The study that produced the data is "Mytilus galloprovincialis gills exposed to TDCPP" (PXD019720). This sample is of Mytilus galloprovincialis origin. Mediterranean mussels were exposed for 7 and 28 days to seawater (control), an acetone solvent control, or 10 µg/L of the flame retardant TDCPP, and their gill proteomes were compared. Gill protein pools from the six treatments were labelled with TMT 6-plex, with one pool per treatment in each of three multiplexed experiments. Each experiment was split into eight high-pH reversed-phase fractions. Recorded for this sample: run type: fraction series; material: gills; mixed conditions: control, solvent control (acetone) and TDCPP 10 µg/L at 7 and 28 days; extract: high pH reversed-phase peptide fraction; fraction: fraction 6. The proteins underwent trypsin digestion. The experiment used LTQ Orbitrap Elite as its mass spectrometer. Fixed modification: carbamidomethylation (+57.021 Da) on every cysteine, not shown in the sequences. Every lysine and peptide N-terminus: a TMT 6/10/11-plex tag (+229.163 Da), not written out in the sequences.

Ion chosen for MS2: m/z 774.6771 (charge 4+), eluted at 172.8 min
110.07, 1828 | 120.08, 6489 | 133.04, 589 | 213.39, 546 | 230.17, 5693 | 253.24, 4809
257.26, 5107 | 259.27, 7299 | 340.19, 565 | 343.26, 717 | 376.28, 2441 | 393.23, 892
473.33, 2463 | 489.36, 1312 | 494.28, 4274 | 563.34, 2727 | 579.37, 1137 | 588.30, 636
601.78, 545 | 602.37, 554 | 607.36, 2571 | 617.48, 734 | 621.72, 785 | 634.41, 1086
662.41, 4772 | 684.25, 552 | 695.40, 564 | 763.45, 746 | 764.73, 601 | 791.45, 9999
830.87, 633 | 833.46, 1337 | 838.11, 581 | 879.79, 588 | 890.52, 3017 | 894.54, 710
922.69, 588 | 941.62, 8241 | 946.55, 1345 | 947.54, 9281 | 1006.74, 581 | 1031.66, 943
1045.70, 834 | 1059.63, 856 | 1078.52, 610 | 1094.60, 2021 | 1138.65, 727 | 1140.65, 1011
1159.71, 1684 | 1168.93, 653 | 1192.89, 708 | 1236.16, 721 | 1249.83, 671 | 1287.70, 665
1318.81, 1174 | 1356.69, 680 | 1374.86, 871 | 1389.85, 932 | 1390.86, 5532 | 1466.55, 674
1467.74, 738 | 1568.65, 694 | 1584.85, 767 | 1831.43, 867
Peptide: LYGVEVGFFDCGILHEAKEPK (prob. 99%)
Mods: only the fixed ones
Molecular formula: C135[13C]12H226N29[15N]3O38S
Theoretical neutral mass: 3094.6770 Da
Mass error: +0.7 ppm
Explained intensity: 52%
Cleavages seen: 12 of 20
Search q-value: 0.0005
Protein: Thioredoxin domain-containing protein (MGAL_10B068796, A0A8B6HM16)
Taxon: Mytilus galloprovincialis
Measured neutral mass: 3094.679 Da
Residues the ladder does not order: Y2-G3, F9-D10, C11-H15, E16-K18
Peak identities:
mz,ion
376.28,y1
473.33,y2
602.37,y3
1159.71,y6
343.26,b1
563.34,b3
662.41,b4
791.45,b5
890.52,b6
947.54,b7
1094.60,b8
1356.69,b10
941.62,y4-H2O
634.41,a4
763.45,a5
695.40,internal-HEAK
110.07,imm. H
120.08,imm. F
133.04,imm. C(cam)
230.17,whole tag